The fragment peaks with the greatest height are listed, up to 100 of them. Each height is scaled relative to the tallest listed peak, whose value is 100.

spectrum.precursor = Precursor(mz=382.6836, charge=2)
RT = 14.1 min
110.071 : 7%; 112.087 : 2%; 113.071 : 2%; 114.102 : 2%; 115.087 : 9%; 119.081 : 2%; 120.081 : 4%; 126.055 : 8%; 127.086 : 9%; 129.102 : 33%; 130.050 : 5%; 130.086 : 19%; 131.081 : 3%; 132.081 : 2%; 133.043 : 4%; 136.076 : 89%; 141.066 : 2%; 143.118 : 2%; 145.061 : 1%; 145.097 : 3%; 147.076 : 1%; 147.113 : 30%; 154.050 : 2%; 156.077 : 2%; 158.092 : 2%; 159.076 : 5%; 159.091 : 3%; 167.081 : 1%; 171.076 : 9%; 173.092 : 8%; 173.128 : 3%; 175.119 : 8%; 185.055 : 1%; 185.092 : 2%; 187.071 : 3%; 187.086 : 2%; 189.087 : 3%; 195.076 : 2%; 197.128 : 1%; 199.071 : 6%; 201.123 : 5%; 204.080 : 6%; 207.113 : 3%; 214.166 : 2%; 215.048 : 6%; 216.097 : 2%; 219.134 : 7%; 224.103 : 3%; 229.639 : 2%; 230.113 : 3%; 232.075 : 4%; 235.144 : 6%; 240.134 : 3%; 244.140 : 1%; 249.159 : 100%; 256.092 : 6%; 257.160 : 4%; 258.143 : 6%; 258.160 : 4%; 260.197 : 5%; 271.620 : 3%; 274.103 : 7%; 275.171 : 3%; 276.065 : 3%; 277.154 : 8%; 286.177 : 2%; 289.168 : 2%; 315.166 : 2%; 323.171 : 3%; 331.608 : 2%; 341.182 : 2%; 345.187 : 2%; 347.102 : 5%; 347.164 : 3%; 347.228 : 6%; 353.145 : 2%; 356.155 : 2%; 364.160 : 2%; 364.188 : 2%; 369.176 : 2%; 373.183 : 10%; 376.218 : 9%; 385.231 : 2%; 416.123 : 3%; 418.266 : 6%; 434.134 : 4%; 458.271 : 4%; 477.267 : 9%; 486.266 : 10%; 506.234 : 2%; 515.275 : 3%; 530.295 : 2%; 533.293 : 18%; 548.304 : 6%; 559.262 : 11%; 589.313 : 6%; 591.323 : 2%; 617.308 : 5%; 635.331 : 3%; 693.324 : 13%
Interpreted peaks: 129.102 -> y1-H2O | 130.086 -> y1-NH3 | 133.043 -> immonium C(cam) | 147.113 -> y1 | 201.123 -> y4-NH3^2+ | 204.080 -> a2 | 232.075 -> b2 | 258.143 -> y5-H2O^2+ | 260.197 -> y2 | 347.102 -> b3 | 347.164 -> y6^2+ | 347.228 -> y3 | 418.266 -> y4 | 533.293 -> y5 | 693.324 -> y6
Best match: AC(cam)DASIK [0.99]
Calculated mass: 763.3534 Da
Precursor error: -1.0 ppm
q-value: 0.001
Source protein: Guanine nucleotide-binding protein G(I)/G(S)/G(T) subunit beta-2 (GNB2, P11017)
Species: Bos taurus
Termini: one end was not made by the enzyme
Order not shown by the fragments: none

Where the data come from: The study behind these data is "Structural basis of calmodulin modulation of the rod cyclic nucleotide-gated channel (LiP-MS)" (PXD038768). Sample: Bos taurus. Sample details: material: rod outer segment membranes. Proteolytic enzyme: trypsin. Instrument and fragmentation method: Orbitrap Exploris 480, HCD.